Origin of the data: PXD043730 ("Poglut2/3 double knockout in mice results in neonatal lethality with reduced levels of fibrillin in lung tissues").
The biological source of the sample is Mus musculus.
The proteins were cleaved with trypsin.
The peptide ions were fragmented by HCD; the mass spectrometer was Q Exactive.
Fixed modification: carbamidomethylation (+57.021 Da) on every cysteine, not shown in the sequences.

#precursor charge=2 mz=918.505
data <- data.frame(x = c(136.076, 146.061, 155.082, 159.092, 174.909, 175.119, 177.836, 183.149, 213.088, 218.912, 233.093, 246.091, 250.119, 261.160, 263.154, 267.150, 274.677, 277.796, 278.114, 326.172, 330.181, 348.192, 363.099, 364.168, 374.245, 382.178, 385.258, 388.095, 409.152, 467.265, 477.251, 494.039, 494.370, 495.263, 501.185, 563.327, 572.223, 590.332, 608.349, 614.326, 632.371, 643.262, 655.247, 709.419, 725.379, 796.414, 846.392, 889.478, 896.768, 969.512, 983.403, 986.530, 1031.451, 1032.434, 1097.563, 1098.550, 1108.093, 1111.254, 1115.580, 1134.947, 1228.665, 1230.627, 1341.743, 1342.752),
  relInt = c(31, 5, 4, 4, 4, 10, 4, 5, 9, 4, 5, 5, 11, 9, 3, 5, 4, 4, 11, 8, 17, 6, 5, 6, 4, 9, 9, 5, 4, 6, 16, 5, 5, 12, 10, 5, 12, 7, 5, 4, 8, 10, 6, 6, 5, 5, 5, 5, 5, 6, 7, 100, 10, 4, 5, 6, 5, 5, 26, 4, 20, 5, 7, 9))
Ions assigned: 155.082 (internal PG), 175.119 (y1), 261.160 (internal FL), 330.181 (b3-H2O), 348.192 (b3), 364.168 (internal SFF-H2O), 374.245 (internal FLL), 382.178 (internal SFF), 467.265 (a4), 477.251 (b4-H2O), 495.263 (b4), 590.332 (b5-H2O), 608.349 (b5), 632.371 (y6), 889.478 (y9), 969.512 (y10-NH3), 986.530 (y10), 1097.563 (y11-H2O), 1098.550 (y11-NH3), 1115.580 (y11), 1228.665 (y12), 1341.743 (y13), 1342.752 (y13 iso1)
Candidates, best first:
* LSFFLLEPGAETGLVSR, secure
Elemental formula: C85H134N20O25; Calculated monoisotopic mass: 1834.9829 Da; Share of listed intensity explained: 53%; Backbone bonds with an ion: 8 of 16; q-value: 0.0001; Source protein: Protocadherin gamma-C3 (Pcdhgc3, Q91XX1); Neutral mass: 1834.995 Da; Order taken from the database: L1-F3, G9-E11, T12-S16